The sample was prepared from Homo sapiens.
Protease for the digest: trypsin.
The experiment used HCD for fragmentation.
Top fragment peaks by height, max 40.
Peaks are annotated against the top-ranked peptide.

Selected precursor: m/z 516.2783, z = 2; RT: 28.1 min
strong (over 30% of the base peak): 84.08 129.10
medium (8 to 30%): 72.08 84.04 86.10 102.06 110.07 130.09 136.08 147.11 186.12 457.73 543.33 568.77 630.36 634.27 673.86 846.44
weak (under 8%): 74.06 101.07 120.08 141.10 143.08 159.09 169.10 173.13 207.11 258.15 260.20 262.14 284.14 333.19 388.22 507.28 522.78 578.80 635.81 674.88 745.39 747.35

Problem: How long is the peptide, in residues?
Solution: 9 residues in total.

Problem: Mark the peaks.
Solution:
74.06,imm. T
84.08,imm. K-NH3
86.10,imm. L/I
129.10,y1-H2O+
130.09,y1-NH3+
147.11,y1+
159.09,imm. W
169.10,b2-NH3+
186.12,b2+
260.20,y2+
507.28,precursor-H2O++
543.33,y4+
630.36,y5+
745.39,y6+
846.44,y7+

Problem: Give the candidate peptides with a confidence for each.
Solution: GKTDSPWIK
ID confidence: confident

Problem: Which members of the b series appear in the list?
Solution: b2.

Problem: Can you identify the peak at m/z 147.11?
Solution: At m/z 147.11: y1+, corresponding to the last residue (K), charge 1+.